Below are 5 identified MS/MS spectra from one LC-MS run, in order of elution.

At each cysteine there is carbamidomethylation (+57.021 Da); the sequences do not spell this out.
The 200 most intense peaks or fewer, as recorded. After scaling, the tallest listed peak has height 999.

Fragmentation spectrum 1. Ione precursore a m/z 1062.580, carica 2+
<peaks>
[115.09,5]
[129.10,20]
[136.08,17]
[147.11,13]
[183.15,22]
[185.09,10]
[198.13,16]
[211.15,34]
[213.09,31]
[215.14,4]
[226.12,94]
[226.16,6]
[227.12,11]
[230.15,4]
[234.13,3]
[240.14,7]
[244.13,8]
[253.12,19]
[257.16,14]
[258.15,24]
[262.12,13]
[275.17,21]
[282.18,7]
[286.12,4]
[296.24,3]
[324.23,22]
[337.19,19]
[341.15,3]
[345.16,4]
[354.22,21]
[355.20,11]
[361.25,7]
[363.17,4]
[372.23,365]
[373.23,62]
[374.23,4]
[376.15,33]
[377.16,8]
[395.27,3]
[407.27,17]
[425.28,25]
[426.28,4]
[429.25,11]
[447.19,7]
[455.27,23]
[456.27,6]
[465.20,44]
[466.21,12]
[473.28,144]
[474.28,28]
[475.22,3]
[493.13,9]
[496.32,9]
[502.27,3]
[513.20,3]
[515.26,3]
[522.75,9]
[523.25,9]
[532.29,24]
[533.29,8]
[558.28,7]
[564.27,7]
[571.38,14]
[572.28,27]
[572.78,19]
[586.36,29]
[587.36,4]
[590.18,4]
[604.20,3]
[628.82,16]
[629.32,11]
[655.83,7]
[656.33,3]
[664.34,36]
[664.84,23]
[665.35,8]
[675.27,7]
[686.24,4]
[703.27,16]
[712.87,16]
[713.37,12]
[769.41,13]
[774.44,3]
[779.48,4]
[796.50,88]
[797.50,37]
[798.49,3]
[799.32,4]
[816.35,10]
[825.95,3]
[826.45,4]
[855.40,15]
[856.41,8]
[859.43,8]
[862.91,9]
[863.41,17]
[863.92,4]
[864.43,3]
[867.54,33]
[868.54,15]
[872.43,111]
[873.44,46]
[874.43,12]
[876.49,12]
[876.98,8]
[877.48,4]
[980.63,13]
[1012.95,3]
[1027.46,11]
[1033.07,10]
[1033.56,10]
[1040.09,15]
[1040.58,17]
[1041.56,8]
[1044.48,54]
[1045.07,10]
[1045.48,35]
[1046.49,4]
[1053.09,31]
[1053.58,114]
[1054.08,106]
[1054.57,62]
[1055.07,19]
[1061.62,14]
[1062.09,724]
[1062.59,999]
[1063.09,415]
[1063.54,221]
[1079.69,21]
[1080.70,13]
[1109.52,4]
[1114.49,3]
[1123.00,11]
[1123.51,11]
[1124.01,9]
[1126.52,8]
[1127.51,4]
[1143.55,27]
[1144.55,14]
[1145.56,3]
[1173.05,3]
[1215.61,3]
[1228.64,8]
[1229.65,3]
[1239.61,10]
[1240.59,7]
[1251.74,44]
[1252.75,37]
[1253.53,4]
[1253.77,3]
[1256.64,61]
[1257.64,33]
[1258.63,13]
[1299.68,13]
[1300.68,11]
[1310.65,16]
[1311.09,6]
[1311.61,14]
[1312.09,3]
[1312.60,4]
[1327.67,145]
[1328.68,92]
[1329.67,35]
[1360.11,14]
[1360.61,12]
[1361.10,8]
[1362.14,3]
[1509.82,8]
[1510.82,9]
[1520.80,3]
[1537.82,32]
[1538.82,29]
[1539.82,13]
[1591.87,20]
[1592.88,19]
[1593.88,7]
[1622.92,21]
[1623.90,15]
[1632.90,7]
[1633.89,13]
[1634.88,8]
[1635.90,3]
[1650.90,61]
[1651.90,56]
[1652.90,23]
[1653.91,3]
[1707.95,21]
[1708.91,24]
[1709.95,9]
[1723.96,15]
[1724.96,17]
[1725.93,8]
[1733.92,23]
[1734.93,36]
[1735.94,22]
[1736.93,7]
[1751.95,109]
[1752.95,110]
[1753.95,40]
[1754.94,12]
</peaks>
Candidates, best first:
1) (+42.01)-NFTKPQDGDVIAPLITPQK (90%)
Molecular formula: C96H154N24O30
Calculated monoisotopic mass: 2123.1263 Da
Protein's organism: Homo sapiens
Precursor neutral mass: 2123.145 Da
Fragment matches:
mz,ion
147.11,y1
275.17,y2
372.23,y3
473.28,y4
586.36,y5
796.50,y7
867.54,y8
980.63,y9
1079.69,y10
1251.74,y12
1591.87,y15
826.45,b15++
129.10,y1-H2O
257.16,y2-H2O
258.15,y2-NH3
354.22,y3-H2O
355.20,y3-NH3
455.27,y4-H2O
779.48,y7-NH3
286.12,b2-H2O
515.26,b4-H2O
855.40,b7-H2O
1027.46,b9-H2O
1126.52,b10-H2O
1239.61,b11-H2O
1240.59,b11-NH3
1310.65,b12-H2O
655.83,b12-H2O++
1734.93,b16-H2O
1053.58,parent-H2O++
282.18,int IAP
324.23,int PLI
341.15,int PQD
395.27,int IAPL
425.28,int PLIT
474.28,int FTKP
513.20,int PQDGD
373.23,y3 13C
374.23,y3 13C2
426.28,int PLIT 13C
456.27,y4-H2O 13C
587.36,y5 13C
797.50,y7 13C
856.41,b7-H2O 13C
868.54,y8 13C
1054.08,parent-H2O++ 13C
1054.57,parent-H2O++ 13C2
1055.07,parent-H2O++ 13C3
1080.70,y10 13C
1252.75,y12 13C
1592.88,y15 13C
1593.88,y15 13C2
1735.94,b16-H2O 13C
1736.93,b16-H2O 13C2

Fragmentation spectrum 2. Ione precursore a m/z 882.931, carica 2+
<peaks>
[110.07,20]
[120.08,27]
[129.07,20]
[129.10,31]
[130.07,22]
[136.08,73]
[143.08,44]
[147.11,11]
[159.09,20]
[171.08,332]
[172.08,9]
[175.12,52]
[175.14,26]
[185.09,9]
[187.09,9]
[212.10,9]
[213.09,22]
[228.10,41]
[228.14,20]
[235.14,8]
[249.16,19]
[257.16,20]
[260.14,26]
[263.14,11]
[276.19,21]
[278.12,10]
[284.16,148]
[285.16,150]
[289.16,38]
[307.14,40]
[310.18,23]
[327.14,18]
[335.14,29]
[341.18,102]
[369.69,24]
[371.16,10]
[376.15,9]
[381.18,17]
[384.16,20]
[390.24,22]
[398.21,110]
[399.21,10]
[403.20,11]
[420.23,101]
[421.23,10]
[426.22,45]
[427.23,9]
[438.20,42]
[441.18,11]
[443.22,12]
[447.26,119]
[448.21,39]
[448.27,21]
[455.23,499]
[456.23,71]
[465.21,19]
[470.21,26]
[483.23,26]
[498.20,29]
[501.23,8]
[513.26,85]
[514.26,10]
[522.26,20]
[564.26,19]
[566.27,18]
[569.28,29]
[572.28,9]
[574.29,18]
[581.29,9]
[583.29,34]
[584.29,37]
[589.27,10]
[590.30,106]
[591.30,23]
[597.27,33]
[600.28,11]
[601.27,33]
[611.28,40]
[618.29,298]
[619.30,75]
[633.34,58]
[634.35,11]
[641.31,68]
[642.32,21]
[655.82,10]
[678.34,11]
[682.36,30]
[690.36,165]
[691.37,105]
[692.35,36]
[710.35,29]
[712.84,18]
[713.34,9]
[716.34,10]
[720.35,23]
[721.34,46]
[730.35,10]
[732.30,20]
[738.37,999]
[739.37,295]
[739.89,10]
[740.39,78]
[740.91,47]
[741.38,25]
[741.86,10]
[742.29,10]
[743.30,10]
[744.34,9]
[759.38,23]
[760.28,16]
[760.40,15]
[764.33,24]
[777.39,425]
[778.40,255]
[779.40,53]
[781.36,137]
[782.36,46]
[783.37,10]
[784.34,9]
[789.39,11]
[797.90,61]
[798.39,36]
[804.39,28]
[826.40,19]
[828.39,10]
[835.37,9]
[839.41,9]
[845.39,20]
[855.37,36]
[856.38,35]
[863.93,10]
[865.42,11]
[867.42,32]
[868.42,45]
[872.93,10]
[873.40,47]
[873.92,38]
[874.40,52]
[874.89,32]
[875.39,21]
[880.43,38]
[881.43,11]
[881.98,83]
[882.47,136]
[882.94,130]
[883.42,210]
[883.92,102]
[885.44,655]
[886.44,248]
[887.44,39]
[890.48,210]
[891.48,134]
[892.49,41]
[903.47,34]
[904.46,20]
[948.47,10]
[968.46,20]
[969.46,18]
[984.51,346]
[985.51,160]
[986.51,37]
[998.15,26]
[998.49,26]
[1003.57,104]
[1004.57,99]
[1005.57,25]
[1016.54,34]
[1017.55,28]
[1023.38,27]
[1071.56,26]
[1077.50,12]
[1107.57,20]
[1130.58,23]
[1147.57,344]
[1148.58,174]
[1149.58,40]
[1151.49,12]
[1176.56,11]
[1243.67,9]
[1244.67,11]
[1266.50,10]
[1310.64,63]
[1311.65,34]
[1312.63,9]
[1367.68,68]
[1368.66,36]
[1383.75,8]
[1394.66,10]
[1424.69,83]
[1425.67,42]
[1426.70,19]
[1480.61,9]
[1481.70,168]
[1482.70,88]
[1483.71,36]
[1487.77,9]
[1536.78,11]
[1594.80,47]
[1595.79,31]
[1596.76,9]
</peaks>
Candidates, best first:
1) (+42.01)-QLGGGYYVFPGASHNR (99%)
Molecular formula: C80H113N23O23
Calculated monoisotopic mass: 1763.8380 Da
Protein's organism: Homo sapiens
Precursor neutral mass: 1763.847 Da
Fragment matches:
mz,ion
175.12,y1
289.16,y2
426.22,y3
513.26,y4
584.29,y5
641.31,y6
738.37,y7
885.44,y8
443.22,y8++
984.51,y9
1147.57,y10
574.29,y10++
1310.64,y11
655.82,y11++
1424.69,y13
712.84,y13++
1481.70,y14
1594.80,y15
797.90,y15++
171.08,b1
284.16,b2
341.18,b3
398.21,b4
455.23,b5
618.29,b6
781.36,b7
880.43,b8
721.34,y7-NH3
867.42,y8-H2O
868.42,y8-NH3
789.39,y15-NH3++
381.18,b4-NH3
438.20,b5-NH3
600.28,b6-H2O
601.27,b6-NH3
764.33,b7-NH3
143.08,a1
590.30,a6
882.94,parent++
129.07,int GA
228.14,int LGG
235.14,int YV-CO
263.14,int YV
278.12,int GGY
285.16,int LGGG
327.14,int YY
335.14,int GGGY
384.16,int GYY
441.18,int GGYY
483.23,int GYYV
110.07,imm H
120.08,imm F
136.08,imm Y
172.08,b1 13C
399.21,b4 13C
456.23,b5 13C
514.26,y4 13C
591.30,a6 13C
619.30,b6 13C
642.32,y6 13C
739.37,y7 13C
782.36,b7 13C
881.43,b8 13C
886.44,y8 13C
887.44,y8 13C2
985.51,y9 13C
986.51,y9 13C2
1148.58,y10 13C
1149.58,y10 13C2
1311.65,y11 13C
1482.70,y14 13C
1595.79,y15 13C

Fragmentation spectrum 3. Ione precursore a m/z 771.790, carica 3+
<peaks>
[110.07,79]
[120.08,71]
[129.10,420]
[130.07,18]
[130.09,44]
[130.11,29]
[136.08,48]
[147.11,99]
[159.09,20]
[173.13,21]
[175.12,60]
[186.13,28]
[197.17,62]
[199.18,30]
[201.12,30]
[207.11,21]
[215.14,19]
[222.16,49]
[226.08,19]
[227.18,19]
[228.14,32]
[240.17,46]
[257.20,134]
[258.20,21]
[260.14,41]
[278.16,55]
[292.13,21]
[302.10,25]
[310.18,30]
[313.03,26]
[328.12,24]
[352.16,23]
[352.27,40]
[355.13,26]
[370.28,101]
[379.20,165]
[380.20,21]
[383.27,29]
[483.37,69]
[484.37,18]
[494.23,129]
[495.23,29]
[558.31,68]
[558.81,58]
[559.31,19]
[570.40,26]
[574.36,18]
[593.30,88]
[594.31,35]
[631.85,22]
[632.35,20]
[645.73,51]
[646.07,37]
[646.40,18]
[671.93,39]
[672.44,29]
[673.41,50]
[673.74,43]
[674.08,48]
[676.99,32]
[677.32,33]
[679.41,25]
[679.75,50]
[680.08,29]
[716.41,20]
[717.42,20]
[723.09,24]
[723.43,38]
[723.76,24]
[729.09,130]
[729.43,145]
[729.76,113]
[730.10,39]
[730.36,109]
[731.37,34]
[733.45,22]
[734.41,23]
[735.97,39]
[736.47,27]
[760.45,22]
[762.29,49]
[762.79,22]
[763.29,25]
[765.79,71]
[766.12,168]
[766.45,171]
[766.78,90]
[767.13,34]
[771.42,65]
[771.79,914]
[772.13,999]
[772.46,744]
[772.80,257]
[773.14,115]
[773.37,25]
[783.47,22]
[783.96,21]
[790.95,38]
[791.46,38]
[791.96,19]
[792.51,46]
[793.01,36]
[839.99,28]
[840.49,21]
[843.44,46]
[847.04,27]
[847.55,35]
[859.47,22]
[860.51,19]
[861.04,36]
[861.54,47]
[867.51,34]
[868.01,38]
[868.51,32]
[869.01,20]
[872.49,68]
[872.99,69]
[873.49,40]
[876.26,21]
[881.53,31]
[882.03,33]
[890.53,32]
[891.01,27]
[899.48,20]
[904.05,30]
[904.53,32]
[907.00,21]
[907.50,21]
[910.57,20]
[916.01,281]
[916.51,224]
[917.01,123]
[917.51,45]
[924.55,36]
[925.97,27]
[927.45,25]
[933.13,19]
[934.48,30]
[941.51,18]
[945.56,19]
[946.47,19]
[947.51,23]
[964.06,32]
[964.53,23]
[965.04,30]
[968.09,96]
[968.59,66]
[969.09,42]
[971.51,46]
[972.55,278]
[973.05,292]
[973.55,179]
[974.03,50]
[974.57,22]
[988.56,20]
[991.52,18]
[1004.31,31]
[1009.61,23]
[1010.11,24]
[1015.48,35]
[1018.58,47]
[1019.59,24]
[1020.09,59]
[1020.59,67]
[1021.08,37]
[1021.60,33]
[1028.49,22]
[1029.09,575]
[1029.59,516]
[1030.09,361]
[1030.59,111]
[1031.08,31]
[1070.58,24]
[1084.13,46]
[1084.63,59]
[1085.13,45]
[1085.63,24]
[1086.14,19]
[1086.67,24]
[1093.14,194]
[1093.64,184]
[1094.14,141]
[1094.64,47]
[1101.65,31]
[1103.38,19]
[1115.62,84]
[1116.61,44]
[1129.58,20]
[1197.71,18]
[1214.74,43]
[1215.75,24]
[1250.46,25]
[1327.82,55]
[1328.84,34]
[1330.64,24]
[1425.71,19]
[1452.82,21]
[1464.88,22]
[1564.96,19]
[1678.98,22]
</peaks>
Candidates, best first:
1) KKLLSYIQRLVQIHVDTMK (99%)
Molecular formula: C105H181N29O27S
Calculated monoisotopic mass: 2312.3402 Da
Protein's organism: Homo sapiens
Precursor neutral mass: 2312.348 Da
Fragment matches:
mz,ion
147.11,y1
278.16,y2
379.20,y3
494.23,y4
593.30,y5
730.36,y6
843.44,y7
971.51,y8
1070.58,y9
734.41,y12++
790.95,y13++
872.49,y14++
916.01,y15++
972.55,y16++
1029.09,y17++
1093.14,y18++
729.09,y18+++
257.20,b2
129.10,b2++
370.28,b3
483.37,b4
570.40,b5
671.93,b11++
735.97,b12++
792.51,b13++
861.04,b14++
910.57,b15++
968.09,b16++
1084.13,b18++
130.09,y1-NH3
907.00,y15-H2O++
1020.09,y17-H2O++
240.17,b2-NH3
352.27,b3-H2O
1009.61,b17-H2O++
765.79,parent-H2O+++
766.12,parent-NH3+++
771.79,parent+++
173.13,int LS-CO
199.18,int LL-CO
201.12,int LS
227.18,int LL
228.14,int VQ
352.16,int HVD
110.07,imm H
136.08,imm Y
258.20,b2 13C
380.20,y3 13C
484.37,b4 13C
495.23,y4 13C
594.31,y5 13C
672.44,b11++ 13C
729.43,y18+++ 13C
729.76,y18+++ 13C2
730.10,y18+++ 13C3
731.37,y6 13C
736.47,b12++ 13C
766.45,parent-NH3+++ 13C
766.78,parent-NH3+++ 13C2
772.13,parent+++ 13C
772.46,parent+++ 13C2
772.80,parent+++ 13C3
791.46,y13++ 13C
791.96,y13++ 13C2
793.01,b13++ 13C
861.54,b14++ 13C
872.99,y14++ 13C
873.49,y14++ 13C2
907.50,y15-H2O++ 13C
916.51,y15++ 13C
917.01,y15++ 13C2
917.51,y15++ 13C3
968.59,b16++ 13C
969.09,b16++ 13C2
973.05,y16++ 13C
973.55,y16++ 13C2
1010.11,b17-H2O++ 13C
1020.59,y17-H2O++ 13C
1021.08,y17-H2O++ 13C2
1029.59,y17++ 13C
1030.09,y17++ 13C2
1030.59,y17++ 13C3
1084.63,b18++ 13C
1085.13,b18++ 13C2
1085.63,b18++ 13C3
1093.64,y18++ 13C
1094.14,y18++ 13C2
1094.64,y18++ 13C3

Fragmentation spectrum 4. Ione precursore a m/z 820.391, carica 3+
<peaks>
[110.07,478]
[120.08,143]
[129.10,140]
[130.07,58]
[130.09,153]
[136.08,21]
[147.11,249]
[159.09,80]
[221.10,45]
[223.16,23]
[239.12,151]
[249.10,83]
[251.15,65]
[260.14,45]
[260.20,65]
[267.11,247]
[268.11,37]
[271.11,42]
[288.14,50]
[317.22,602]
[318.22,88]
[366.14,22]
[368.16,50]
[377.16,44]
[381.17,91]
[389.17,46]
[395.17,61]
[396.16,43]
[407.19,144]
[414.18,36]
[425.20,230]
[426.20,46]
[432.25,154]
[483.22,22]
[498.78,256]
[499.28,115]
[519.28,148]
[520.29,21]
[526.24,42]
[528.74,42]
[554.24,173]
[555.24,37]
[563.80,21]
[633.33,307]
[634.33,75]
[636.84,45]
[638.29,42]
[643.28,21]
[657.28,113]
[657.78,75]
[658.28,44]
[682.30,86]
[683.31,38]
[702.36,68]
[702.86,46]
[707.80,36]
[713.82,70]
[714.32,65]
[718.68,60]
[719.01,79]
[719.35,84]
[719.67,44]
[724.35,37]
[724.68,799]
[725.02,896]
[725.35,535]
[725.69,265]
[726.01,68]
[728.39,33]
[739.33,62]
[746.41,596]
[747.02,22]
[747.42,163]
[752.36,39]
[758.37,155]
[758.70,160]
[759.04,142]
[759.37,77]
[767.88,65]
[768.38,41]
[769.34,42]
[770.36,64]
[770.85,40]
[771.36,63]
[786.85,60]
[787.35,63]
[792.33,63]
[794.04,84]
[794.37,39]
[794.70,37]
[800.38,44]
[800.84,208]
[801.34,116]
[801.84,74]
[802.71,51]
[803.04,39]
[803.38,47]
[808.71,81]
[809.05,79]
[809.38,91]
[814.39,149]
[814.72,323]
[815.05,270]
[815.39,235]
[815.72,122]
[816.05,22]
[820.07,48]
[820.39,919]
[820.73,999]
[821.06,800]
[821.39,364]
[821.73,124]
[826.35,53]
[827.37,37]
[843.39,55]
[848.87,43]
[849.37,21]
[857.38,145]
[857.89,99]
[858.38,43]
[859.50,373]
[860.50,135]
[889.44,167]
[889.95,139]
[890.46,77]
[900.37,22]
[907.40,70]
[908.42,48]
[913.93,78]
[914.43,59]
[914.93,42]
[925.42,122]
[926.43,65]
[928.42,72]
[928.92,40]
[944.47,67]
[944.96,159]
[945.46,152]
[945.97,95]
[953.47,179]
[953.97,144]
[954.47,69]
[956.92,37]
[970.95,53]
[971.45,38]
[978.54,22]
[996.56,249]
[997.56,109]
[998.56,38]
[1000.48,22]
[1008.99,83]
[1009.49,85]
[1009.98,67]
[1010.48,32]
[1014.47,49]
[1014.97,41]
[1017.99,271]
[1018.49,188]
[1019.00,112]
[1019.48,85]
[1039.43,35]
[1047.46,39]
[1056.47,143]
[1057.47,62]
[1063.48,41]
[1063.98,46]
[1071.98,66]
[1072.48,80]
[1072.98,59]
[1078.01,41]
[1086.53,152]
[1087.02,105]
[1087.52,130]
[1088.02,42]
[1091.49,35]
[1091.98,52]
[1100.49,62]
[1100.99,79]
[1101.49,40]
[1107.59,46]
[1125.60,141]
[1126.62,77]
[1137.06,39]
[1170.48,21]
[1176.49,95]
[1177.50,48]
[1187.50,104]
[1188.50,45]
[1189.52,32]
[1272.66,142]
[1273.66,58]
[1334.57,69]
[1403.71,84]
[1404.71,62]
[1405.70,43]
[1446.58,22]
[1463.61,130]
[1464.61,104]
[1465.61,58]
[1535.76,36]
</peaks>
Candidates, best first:
1) WTHEQGSVMMFEHLINSN(+0.98)GIK (99%)
Molecular formula: C108H163N29O33S2
Calculated monoisotopic mass: 2458.1410 Da
Protein's organism: Homo sapiens
Precursor neutral mass: 2458.151 Da
Fragment matches:
mz,ion
147.11,y1
260.20,y2
317.22,y3
432.25,y4
519.28,y5
260.14,y5++
633.33,y6
746.41,y7
859.50,y8
996.56,y9
498.78,y9++
1125.60,y10
1272.66,y11
636.84,y11++
1403.71,y12
702.36,y12++
767.88,y13++
889.44,y16++
953.47,y17++
1017.99,y18++
1086.53,y19++
724.68,y19+++
1137.06,y20++
758.37,y20+++
288.14,b2
425.20,b3
554.24,b4
682.30,b5
739.33,b6
826.35,b7
925.42,b8
1056.47,b9
528.74,b9++
1187.50,b10
1334.57,b11
1463.61,b12
800.84,b13++
857.38,b14++
913.93,b15++
970.95,b16++
1014.47,b17++
1071.98,b18++
1100.49,b19++
129.10,y1-H2O
130.09,y1-NH3
728.39,y7-H2O
978.54,y9-H2O
1107.59,y10-H2O
944.47,y17-H2O++
944.96,y17-NH3++
1008.99,y18-H2O++
1078.01,y19-NH3++
407.19,b3-H2O
907.40,b8-H2O
1039.43,b9-NH3
1170.48,b10-NH3
1446.58,b12-NH3
792.33,b13-NH3++
848.87,b14-NH3++
1063.48,b18-NH3++
1091.49,b19-H2O++
1091.98,b19-NH3++
526.24,a4
814.39,parent-H2O+++
814.72,parent-NH3+++
820.39,parent+++
221.10,int TH-H2O
223.16,int HL-CO
239.12,int TH
249.10,int HE-H2O
251.15,int HL
267.11,int HE
368.16,int THE
377.16,int HEQ-H2O
395.17,int HEQ
414.18,int FEH
110.07,imm H
120.08,imm F
159.09,imm W
268.11,int HE 13C
318.22,y3 13C
426.20,b3 13C
499.28,y9++ 13C
520.29,y5 13C
555.24,b4 13C
634.33,y6 13C
683.31,b5 13C
702.86,y12++ 13C
725.02,y19+++ 13C
725.35,y19+++ 13C2
725.69,y19+++ 13C3
747.42,y7 13C
758.70,y20+++ 13C
759.04,y20+++ 13C2
759.37,y20+++ 13C3
801.34,b13++ 13C
801.84,b13++ 13C2
815.05,parent-NH3+++ 13C
815.39,parent-NH3+++ 13C2
815.72,parent-NH3+++ 13C3
820.73,parent+++ 13C
821.06,parent+++ 13C2
821.39,parent+++ 13C3
849.37,b14-NH3++ 13C
857.89,b14++ 13C
860.50,y8 13C
889.95,y16++ 13C
914.43,b15++ 13C
914.93,b15++ 13C2
926.43,b8 13C
945.46,y17-NH3++ 13C
945.97,y17-NH3++ 13C2
953.97,y17++ 13C
954.47,y17++ 13C2
971.45,b16++ 13C
997.56,y9 13C
1009.49,y18-H2O++ 13C
1009.98,y18-H2O++ 13C2
1010.48,y18-H2O++ 13C3
1014.97,b17++ 13C
1018.49,y18++ 13C
1019.00,y18++ 13C2
1057.47,b9 13C
1063.98,b18-NH3++ 13C
1072.48,b18++ 13C
1072.98,b18++ 13C2
1087.02,y19++ 13C
1087.52,y19++ 13C2
1088.02,y19++ 13C3
1100.99,b19++ 13C
1101.49,b19++ 13C2
1126.62,y10 13C
1188.50,b10 13C
1273.66,y11 13C
1404.71,y12 13C
1464.61,b12 13C
1465.61,b12 13C2

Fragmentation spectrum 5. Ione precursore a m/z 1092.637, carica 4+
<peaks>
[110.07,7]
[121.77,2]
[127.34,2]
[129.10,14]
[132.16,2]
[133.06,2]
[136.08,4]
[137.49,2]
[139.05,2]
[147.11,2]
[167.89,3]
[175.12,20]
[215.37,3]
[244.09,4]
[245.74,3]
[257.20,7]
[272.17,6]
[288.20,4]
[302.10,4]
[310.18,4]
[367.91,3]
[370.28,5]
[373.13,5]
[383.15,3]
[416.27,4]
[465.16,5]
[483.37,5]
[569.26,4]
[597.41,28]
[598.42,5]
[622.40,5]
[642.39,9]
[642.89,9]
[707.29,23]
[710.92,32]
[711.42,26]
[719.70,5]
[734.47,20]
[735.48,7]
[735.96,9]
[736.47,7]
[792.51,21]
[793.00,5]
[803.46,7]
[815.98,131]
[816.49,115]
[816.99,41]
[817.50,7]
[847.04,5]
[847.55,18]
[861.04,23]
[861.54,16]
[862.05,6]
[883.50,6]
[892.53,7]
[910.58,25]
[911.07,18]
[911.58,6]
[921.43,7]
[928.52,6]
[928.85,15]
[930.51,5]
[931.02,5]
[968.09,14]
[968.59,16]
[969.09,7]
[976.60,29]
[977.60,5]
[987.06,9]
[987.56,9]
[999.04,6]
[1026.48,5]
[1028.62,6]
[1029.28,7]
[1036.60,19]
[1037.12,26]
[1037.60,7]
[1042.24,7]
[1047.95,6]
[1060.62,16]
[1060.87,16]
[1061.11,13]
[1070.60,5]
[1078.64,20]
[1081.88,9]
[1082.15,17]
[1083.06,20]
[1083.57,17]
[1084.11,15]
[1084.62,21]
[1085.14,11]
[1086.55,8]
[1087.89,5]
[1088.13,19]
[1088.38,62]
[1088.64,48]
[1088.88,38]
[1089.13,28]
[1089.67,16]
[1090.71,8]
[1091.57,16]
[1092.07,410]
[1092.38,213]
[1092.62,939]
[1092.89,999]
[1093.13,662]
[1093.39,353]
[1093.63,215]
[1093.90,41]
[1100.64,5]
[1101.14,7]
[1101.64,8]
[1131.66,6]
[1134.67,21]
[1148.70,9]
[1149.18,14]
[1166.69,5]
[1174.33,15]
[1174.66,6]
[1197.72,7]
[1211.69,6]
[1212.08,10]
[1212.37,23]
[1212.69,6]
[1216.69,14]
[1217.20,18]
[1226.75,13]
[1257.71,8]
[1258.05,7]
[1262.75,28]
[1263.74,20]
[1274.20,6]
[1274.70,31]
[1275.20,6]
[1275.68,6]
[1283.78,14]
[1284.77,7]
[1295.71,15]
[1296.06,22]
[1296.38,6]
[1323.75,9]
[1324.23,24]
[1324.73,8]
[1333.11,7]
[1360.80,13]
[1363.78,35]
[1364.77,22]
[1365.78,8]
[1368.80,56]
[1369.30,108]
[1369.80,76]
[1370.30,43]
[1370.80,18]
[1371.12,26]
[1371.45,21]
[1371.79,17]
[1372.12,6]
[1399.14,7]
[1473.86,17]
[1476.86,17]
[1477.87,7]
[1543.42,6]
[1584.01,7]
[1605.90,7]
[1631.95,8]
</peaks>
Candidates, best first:
1) KKLLSYIQRLVQIHVDTMKVINDPIHGHIELHPLLVR as its M+1 isotope (90%)
Molecular formula: C200H333N57O50S
Calculated monoisotopic mass: 4365.4988 Da
Protein's organism: Homo sapiens
Precursor neutral mass: 4366.519 Da (M+1 peak)
Fragment matches:
mz,ion
175.12,y1
597.41,y5
734.47,y6
847.55,y7
976.60,y8
1089.67,y9
1226.75,y10
1283.78,y11
642.39,y11++
710.92,y12++
815.98,y14++
930.51,y16++
987.06,y17++
1036.60,y18++
1100.64,y19++
1216.69,y21++
1274.20,y22++
1323.75,y23++
928.52,y24+++
1131.66,y29+++
1174.33,y30+++
1333.11,y34+++
257.20,b2
129.10,b2++
370.28,b3
483.37,b4
622.40,b10++
735.96,b12++
1584.01,b13
792.51,b13++
861.04,b14++
910.58,b15++
968.09,b16++
1084.11,b18++
1197.72,b20++
1368.80,b23++
1473.86,b25++
1211.69,b31+++
1087.89,parent-H2O++++
1088.13,parent-NH3++++
1092.38,parent++++
110.07,imm H
136.08,imm Y
598.42,y5 13C
711.42,y12++ 13C
735.48,y6 13C
736.47,b12++ 13C
793.00,b13++ 13C
816.49,y14++ 13C
816.99,y14++ 13C2
817.50,y14++ 13C3
861.54,b14++ 13C
862.05,b14++ 13C2
911.07,b15++ 13C
911.58,b15++ 13C2
928.85,y24+++ 13C
931.02,y16++ 13C
968.59,b16++ 13C
969.09,b16++ 13C2
977.60,y8 13C
987.56,y17++ 13C
1084.62,b18++ 13C
1088.38,parent-NH3++++ 13C
1088.64,parent-NH3++++ 13C2
1088.88,parent-NH3++++ 13C3
1101.14,y19++ 13C
1101.64,y19++ 13C2
1174.66,y30+++ 13C
1217.20,y21++ 13C
1274.70,y22++ 13C
1275.20,y22++ 13C2
1369.30,b23++ 13C
1369.80,b23++ 13C2
1370.30,b23++ 13C3

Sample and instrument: Material from Homo sapiens was analysed. The digestion used trypsin. The method of fragmentation was HCD.